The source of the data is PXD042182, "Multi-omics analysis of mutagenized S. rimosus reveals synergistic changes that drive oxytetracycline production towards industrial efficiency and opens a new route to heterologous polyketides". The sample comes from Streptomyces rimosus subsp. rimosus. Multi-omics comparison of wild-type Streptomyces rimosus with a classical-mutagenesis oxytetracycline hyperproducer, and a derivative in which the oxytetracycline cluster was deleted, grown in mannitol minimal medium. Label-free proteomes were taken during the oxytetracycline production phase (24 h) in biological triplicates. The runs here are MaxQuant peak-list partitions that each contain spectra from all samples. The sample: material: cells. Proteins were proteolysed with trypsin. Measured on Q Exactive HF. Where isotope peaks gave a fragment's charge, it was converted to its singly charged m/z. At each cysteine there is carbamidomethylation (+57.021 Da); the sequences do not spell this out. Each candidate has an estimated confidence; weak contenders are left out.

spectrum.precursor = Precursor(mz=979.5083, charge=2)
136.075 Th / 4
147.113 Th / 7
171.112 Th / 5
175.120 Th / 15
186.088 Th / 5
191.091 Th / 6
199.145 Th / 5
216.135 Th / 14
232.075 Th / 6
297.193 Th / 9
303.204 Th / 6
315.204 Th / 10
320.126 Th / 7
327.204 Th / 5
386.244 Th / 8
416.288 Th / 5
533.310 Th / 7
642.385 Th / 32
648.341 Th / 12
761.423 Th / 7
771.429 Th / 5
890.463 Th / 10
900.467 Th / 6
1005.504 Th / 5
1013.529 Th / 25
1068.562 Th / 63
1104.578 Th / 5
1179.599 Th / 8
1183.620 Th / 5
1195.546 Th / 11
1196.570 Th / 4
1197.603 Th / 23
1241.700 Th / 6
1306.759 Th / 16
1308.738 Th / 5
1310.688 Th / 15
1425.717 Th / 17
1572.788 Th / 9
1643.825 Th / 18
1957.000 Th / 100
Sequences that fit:
* SKVAFDIEPAEEPELGVK [very high, 99%]
Mods: none
Matched intensity: 56%
Backbone bonds with an ion: 13 of 17
Protein match: DNA-binding transcriptional repressor ArsR (SRIMR7_07340, A0ABY3YX26)
Protein positions: 207-224
Taxon: Streptomyces rimosus
Precursor neutral mass: 1957.002 Da
Residues the ladder does not order: S1-K2, P9-A10, P13-E14, G16-V17
Ions assigned:
136.075 Th / 4 "none"
147.113 Th / 7 "y1"
171.112 Th / 5 "int(VA)"
175.120 Th / 15 "none"
186.088 Th / 5 "none"
191.091 Th / 6 "none"
199.145 Th / 5 "none"
216.135 Th / 14 "b2"
232.075 Th / 6 "none"
297.193 Th / 9 "b3-H2O"
303.204 Th / 6 "y3"
315.204 Th / 10 "b3"
320.126 Th / 7 "none"
327.204 Th / 5 "none"
386.244 Th / 8 "b4"
416.288 Th / 5 "y4"
533.310 Th / 7 "b5"
642.385 Th / 32 "y6"
648.341 Th / 12 "b6"
761.423 Th / 7 "b7"
771.429 Th / 5 "y7"
890.463 Th / 10 "b8"
900.467 Th / 6 "y8"
1005.504 Th / 5 "none"
1013.529 Th / 25 "none"
1068.562 Th / 63 "y10"
1104.578 Th / 5 "none"
1179.599 Th / 8 "y11-H2O"
1183.620 Th / 5 "none"
1195.546 Th / 11 "none"
1196.570 Th / 4 "none"
1197.603 Th / 23 "y11"
1241.700 Th / 6 "none"
1306.759 Th / 16 "none"
1308.738 Th / 5 "none"
1310.688 Th / 15 "y12"
1425.717 Th / 17 "y13"
1572.788 Th / 9 "y14"
1643.825 Th / 18 "y15"
1957.000 Th / 100 "none"